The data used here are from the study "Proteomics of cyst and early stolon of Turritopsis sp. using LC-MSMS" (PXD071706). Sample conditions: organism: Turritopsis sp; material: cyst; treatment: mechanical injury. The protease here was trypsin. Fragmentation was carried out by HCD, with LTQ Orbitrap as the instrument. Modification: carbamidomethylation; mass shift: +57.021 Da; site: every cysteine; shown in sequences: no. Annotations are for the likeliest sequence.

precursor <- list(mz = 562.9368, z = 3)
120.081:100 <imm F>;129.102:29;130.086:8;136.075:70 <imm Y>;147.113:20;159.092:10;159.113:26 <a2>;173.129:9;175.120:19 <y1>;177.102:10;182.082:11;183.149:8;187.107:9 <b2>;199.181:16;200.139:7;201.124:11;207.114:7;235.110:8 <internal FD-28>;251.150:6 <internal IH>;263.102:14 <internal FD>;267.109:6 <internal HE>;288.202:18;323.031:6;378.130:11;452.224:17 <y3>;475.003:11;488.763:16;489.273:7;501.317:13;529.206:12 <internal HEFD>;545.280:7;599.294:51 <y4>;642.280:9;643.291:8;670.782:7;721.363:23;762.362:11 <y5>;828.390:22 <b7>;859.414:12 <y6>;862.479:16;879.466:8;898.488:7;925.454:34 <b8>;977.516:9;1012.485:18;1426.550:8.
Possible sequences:
* SVIHEFDPYFNYR | 0.99
Modified residues: none
Error: +2.8 ppm
Intensity explained: 54%
Bond coverage: 6 of 12
Neutral mass: 1685.789 Da
Specificity: one end was not made by the enzyme
Stretches of unproven order: S1-V2, I3-D7, N11-Y12